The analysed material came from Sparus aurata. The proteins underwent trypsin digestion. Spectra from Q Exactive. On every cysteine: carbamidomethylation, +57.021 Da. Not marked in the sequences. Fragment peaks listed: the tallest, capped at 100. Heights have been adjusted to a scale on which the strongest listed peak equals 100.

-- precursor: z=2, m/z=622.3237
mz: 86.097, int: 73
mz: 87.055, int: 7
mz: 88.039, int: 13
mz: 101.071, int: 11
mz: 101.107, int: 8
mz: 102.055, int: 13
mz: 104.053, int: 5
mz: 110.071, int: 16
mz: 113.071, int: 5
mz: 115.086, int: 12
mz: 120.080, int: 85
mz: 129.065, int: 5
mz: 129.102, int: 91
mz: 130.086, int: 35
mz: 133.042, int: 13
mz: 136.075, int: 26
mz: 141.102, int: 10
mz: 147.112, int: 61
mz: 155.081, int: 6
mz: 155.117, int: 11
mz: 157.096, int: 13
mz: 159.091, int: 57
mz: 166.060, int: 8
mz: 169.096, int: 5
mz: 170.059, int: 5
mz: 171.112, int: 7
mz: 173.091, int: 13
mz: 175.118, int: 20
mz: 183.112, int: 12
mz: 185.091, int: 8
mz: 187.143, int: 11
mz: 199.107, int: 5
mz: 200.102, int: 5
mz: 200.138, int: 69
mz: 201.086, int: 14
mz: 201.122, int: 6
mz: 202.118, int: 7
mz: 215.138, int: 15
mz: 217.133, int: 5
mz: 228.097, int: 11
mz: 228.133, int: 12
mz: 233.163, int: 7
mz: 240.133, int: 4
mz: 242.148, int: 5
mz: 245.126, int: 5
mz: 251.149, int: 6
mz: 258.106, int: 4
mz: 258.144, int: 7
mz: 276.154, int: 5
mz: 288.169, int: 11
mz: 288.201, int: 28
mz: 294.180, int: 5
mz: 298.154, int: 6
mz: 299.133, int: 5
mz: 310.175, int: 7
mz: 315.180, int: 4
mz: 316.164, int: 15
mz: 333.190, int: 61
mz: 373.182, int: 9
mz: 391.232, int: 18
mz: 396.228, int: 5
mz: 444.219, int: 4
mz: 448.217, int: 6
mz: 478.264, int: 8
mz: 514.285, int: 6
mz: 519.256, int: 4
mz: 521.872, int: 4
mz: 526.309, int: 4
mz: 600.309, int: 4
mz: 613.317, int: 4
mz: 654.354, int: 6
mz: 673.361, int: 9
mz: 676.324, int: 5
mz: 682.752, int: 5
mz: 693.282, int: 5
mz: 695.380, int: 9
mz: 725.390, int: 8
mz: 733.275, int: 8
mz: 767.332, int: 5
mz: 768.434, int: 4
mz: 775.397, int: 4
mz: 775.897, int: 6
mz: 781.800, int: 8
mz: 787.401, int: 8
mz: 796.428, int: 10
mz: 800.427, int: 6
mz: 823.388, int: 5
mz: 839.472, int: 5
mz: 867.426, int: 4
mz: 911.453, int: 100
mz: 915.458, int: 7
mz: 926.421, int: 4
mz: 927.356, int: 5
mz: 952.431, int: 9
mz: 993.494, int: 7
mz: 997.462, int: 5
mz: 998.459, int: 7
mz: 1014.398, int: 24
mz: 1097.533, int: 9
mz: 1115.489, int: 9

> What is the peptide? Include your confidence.
TDRAPLAADWK, 99%

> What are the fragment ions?
147.11 [y1], 333.19 [y2], 448.22 [y3], 519.26 [y4], 800.43 [y7], 514.29 [y9^2+], 373.18 [b3], 444.22 [b4], 654.35 [b6], 725.39 [b7], 796.43 [b8], 911.45 [b9], 1097.53 [b10], 129.10 [y1-18], 130.09 [y1-17], 315.18 [y2-18], 316.16 [y2-17], 768.43 [a8], 613.32 [p-18^2+], 258.11 [int AAD], 86.10 [immonium L/I], 88.04 [immonium D], 101.11 [immonium K], 159.09 [immonium W]
Probable co-eluting peptide: NISCCESPFK, 2+, precursor 621.27. Ions: 228.13 [b2], 294.18 [y2], 391.23 [y3], 478.26 [y4], 767.33 [y6], 1014.40 [y8]